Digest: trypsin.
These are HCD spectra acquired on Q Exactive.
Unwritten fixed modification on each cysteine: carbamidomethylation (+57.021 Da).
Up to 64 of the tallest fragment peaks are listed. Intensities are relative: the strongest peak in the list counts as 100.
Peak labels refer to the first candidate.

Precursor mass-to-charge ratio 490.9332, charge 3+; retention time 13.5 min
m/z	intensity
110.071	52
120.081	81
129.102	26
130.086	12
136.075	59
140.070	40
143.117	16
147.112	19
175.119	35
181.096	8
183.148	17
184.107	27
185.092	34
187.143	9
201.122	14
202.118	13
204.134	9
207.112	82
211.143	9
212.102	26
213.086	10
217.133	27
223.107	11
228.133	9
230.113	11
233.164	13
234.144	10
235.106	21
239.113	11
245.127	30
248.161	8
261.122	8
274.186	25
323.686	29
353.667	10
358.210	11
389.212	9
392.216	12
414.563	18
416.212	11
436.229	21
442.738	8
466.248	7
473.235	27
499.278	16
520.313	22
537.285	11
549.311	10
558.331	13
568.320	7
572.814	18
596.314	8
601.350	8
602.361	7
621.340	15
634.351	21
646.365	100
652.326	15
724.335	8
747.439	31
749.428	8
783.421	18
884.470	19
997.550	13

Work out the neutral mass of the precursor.
The value is 1469.778 Da, the product of (m/z − 1.00728) and 3.

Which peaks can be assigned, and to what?
  646.365 y5
  120.081 imm. F
  110.071 imm. H
  175.119 y1
  323.686 y5 2+
  212.102 b2-H2O
  436.229 y3
  884.470 y7
  414.563 y10 3+
  783.421 y6
  572.814 y9 2+
  499.278 y8 2+
  621.340 y10 2+
  202.118 a2
  997.550 y8
  392.216 y6 2+
  230.113 b2
  358.210 int PFL
  213.086 b2-NH3
  549.311 y4
  442.738 y7 2+
  596.314 int PFLTH

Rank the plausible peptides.
QTPFLTHPIFNR, 99%